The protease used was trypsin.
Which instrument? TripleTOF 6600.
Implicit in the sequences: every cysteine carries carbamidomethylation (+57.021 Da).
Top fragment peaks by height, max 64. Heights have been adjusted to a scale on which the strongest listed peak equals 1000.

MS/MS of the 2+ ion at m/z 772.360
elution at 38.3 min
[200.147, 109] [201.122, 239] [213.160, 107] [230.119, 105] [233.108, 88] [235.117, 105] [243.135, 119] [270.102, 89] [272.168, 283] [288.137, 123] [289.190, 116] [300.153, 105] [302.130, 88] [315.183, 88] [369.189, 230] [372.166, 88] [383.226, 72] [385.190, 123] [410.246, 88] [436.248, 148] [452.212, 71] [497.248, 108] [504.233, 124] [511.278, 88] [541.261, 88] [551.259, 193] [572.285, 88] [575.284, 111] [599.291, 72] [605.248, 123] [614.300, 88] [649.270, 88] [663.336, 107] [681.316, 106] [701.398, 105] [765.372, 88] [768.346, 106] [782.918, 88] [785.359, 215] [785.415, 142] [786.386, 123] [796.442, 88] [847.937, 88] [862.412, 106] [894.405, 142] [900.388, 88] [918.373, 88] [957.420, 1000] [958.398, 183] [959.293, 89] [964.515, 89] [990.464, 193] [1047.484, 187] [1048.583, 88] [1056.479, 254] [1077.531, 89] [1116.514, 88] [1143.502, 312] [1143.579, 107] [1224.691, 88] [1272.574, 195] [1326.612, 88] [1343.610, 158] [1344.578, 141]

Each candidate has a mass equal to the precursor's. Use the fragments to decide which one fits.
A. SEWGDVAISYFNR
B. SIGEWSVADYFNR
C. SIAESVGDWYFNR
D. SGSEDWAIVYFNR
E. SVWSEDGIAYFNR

Selected: C, SIAESVGDWYFNR. For the b and y ions, the match counts are 2 for A, 5 for B, 12 for C, 2 for D and 2 for E.

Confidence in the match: 99%
Assignments: 201.122 is b2 | 272.168 is b3 | 436.248 is y3 | 572.285 is y9^2 | 599.291 is y4 | 768.346 is y5-NH3 | 785.359 is y5 | 900.388 is y6 | 957.420 is y7 | 1056.479 is y8 | 1143.502 is y9 | 1272.574 is y10 | 1326.612 is y11-NH3 | 1343.610 is y11